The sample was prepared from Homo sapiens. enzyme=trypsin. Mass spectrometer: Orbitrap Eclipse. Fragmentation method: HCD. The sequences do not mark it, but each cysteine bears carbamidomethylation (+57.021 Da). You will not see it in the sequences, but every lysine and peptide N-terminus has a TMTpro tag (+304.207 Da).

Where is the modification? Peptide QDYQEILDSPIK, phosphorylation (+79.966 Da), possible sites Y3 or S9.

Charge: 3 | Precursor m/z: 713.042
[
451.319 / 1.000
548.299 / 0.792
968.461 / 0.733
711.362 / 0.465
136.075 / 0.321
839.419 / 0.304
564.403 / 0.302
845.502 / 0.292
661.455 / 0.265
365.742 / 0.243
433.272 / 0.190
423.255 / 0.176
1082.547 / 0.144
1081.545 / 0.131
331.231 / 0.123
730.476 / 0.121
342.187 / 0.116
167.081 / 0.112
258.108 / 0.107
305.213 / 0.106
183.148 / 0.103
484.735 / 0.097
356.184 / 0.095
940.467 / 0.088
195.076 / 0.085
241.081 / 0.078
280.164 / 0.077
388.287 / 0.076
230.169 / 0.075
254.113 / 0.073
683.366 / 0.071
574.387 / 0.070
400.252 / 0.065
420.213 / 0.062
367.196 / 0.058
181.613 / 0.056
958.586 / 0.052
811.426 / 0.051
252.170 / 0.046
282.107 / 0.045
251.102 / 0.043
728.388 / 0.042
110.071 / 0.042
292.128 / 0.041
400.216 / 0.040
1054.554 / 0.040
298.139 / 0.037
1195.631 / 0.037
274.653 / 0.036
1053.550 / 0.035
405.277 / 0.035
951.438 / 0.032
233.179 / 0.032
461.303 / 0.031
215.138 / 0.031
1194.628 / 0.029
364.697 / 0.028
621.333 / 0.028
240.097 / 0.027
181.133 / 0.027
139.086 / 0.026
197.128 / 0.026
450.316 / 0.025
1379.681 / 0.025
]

The modification lies on S9, hence QDYQEILDS(+79.97)PIK. The ions b3 at 711.362, b4 at 839.419 and b5 at 968.461 fit S9 and not Y3.

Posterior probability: 0.99
Peak assignments: 136.075 [imm(Y)]; 240.097 [QE-H2O internal]; 258.108 [QE internal]; 292.128 [YQ internal]; 305.213 [intact tag]; 331.231 [y3^2]; 365.742 [y4-H3PO4^2]; 405.277 [a1]; 423.255 [y5-H3PO4^2]; 433.272 [b1]; 451.319 [y1]; 548.299 [b2]; 564.403 [y2]; 661.455 [y3]; 683.366 [a3]; 711.362 [b3]; 730.476 [y4-H3PO4]; 811.426 [y4-NH3]; 839.419 [b4]; 845.502 [y5-H3PO4]; 940.467 [a5]; 951.438 [b5-NH3]; 958.586 [y6-H3PO4]; 968.461 [b5]; 1053.550 [a6]; 1054.554 [a6 iso1]; 1081.545 [b6]; 1082.547 [b6 iso1]; 1194.628 [b7]; 1195.631 [b7 iso1]